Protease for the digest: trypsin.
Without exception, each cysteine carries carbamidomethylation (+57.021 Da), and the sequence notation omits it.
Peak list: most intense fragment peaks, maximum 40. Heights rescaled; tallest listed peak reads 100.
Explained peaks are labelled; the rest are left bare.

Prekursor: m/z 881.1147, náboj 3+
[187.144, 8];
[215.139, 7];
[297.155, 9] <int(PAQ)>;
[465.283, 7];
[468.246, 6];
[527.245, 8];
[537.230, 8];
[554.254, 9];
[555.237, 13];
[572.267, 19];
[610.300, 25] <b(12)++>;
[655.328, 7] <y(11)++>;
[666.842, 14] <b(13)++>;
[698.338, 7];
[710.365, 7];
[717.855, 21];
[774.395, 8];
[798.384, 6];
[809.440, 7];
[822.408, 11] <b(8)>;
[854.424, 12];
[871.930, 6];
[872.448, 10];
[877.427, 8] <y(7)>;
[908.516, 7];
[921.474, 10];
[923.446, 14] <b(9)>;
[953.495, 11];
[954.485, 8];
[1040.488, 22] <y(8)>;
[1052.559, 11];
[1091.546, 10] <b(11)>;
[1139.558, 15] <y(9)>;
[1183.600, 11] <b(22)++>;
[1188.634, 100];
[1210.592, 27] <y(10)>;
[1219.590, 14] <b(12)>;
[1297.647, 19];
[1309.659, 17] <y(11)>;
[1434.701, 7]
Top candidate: YGLGSKDTTPAQIVAVYENTEKEK
Match confidence: fairly high
PTMs: none; Chemical formula: C116H185N29O41; Calculated mass: 2640.3283 Da; Precursor error: -2.3 ppm; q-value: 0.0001; Neutral mass: 2640.322 Da